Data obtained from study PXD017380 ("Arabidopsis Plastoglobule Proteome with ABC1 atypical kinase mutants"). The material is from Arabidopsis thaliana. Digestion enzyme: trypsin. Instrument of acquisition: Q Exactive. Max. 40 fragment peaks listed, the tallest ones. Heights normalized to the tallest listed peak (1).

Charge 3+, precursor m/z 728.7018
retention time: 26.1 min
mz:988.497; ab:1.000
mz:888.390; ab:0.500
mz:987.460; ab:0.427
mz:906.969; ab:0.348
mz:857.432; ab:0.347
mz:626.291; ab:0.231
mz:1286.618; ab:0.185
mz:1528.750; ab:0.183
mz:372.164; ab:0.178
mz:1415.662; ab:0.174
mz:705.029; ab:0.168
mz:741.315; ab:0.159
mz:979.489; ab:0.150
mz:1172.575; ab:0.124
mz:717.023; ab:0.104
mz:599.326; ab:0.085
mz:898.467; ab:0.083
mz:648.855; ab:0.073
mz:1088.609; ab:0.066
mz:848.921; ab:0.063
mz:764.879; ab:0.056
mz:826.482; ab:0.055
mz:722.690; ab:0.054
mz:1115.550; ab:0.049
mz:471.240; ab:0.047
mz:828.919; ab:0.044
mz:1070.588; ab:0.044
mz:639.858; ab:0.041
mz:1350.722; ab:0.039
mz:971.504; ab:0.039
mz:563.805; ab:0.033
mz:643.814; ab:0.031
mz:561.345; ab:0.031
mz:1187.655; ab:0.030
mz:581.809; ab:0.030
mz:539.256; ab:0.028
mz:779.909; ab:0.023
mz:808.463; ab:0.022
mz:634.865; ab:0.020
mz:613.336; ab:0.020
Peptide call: AHYVGKLENGKVFDSSYNR
Confidence in the match: high
Lower-ranked matches: none found
Mods: none | Formula: C97H146N28O30 | Calculated mass: 2183.0760 Da | Error: +3.5 ppm | Intensity explained: 87% | Cleavages seen: 14 of 18 | Measured neutral mass: 2183.084 Da
Annotated peaks: 372.164 -> b3 | 471.240 -> b4 | 539.256 -> y4 | 599.326 -> b11^2 | 626.291 -> y5 | 639.858 -> b12-H2O^2 | 643.814 -> y11^2 | 648.855 -> b12^2 | 722.690 -> precursor-H2O^3 | 741.315 -> y6 | 764.879 -> y13^2 | 779.909 -> b14^2 | 828.919 -> y14^2 | 848.921 -> y15-NH3^2 | 857.432 -> y15^2 | 888.390 -> y7 | 898.467 -> b8 | 906.969 -> y16^2 | 979.489 -> y17-H2O^2 | 987.460 -> y8 | 988.497 -> y17^2 | 1115.550 -> y9 | 1172.575 -> y10 | 1286.618 -> y11 | 1415.662 -> y12 | 1528.750 -> y13